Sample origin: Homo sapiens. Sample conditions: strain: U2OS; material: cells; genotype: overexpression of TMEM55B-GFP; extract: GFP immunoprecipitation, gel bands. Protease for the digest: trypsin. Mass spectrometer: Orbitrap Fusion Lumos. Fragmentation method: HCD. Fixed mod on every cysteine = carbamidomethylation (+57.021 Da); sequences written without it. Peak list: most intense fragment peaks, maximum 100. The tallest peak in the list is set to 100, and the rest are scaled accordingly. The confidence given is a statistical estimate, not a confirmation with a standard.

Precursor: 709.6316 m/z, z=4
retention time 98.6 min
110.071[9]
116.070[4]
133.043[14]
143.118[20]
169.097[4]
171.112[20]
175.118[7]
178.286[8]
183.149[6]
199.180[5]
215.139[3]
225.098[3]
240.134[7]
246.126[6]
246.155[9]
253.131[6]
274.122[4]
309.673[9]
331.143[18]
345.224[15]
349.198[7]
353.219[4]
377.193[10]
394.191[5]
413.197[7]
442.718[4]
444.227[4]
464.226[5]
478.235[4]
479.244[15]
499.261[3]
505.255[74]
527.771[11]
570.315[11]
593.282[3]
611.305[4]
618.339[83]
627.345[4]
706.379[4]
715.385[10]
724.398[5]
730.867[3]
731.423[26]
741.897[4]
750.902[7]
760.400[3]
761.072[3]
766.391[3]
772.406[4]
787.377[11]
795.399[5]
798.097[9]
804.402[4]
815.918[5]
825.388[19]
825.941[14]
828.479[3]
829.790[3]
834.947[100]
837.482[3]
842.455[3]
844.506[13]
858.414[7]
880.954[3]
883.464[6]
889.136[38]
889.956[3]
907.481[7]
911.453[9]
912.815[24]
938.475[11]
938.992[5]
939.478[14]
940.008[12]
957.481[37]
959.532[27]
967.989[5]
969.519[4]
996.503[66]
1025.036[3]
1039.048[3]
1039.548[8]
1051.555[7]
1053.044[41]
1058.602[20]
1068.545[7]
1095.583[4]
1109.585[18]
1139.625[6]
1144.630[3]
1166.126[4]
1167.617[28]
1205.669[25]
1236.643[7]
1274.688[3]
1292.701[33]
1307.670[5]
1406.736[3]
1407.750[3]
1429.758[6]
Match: VACLLERDPIPAAHSFVDLLLCVAR (prob. 99%)
Elemental formula: C126H207N35O35S2 | Error: +1.3 ppm | Species: Homo sapiens | Precursor neutral mass: 2834.497 Da | Order taken from the database: E6-R7, P11-A12
Identified fragments: [(175.118, "y1 +R"), (246.155, "y2 +A"), (345.224, "y3 +V"), (505.255, "y4 +C"), (253.131, "y4(2+)"), (618.339, "y5 +L"), (309.673, "y5(2+)"), (731.423, "y6 +L"), (844.506, "y7 +L"), (959.532, "y8 +D"), (1058.602, "y9 +V"), (1205.669, "y10 +F"), (1292.701, "y11 +S"), (1429.758, "y12 +H"), (715.385, "y12(2+)"), (750.902, "y13(2+) +A"), (834.947, "y15(2+) +PA"), (940.008, "y17(2+) +PI"), (760.400, "y20(3+) +ERD"), (798.097, "y21(3+) +L"), (889.136, "y23(3+) +CL"), (912.815, "y24(3+) +A"), (171.112, "b2 +VA"), (331.143, "b3 +C"), (444.227, "b4 +L"), (842.455, "b7 +LER"), (957.481, "b8 +D"), (479.244, "b8(2+)"), (527.771, "b9(2+) +P"), (1167.617, "b10 +I"), (1406.736, "b13 +PAA"), (772.406, "b14(2+) +H"), (815.918, "b15(2+) +S"), (938.992, "b17(2+) +FV"), (996.503, "b18(2+) +D"), (1053.044, "b19(2+) +L"), (1109.585, "b20(2+) +L"), (1166.126, "b21(2+) +L"), (1274.688, "y11-H2O"), (706.379, "y12-H2O(2+)"), (741.897, "y13-H2O(2+)"), (825.941, "y15-H2O(2+)"), (939.478, "b8-H2O"), (143.118, "a2"), (1139.625, "a10"), (169.097, "internal-PA"), (225.098, "internal-HS"), (240.134, "internal-PAA"), (246.126, "internal-CL-CO"), (274.122, "internal-CL"), (353.219, "internal-IPAA"), (377.193, "internal-PAAH"), (464.226, "internal-PAAHS"), (110.071, "imm(H)"), (133.043, "imm(C(cam))"), (1407.750, "b13 13C")]